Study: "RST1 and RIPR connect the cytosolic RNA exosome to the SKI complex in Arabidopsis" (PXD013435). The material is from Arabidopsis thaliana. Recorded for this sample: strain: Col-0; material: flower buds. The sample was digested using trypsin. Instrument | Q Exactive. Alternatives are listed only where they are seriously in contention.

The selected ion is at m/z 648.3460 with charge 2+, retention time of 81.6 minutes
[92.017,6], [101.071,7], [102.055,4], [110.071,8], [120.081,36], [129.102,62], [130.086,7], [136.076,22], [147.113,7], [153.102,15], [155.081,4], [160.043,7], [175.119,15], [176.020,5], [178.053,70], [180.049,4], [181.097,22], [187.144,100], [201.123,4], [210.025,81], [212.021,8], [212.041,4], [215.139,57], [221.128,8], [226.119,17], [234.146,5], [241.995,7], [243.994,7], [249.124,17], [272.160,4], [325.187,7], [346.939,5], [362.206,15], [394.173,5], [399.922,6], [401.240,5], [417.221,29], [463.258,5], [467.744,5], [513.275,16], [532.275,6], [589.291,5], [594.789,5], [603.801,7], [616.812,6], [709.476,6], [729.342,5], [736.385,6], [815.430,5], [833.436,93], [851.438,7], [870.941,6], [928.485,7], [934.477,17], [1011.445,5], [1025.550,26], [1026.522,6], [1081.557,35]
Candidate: TLFTPSSGASLSK, probability 99%
Chemical formula: C57H94N14O20; Theoretical neutral mass: 1294.6769 Da; Precursor mass error: +0.4 ppm; Neutral mass: 1294.677 Da; Residues whose order the peaks leave open: T1-L2, S6-L11
Assigned peaks: 187.144 a2; 833.436 y9; 129.102 y1-H2O; 215.139 b2; 120.081 F immonium; 1081.557 y11; 417.221 y9 2+; 934.477 y10; 249.124 internal FT; 362.206 b3; 221.128 internal FT-CO; 147.113 y1; 130.086 y1-NH3; 532.275 y11-H2O 2+; 736.385 y8; 815.430 y9-H2O; 234.146 y2; 467.744 y10 2+; 463.258 b4; 201.123 internal SL; 272.160 internal ASL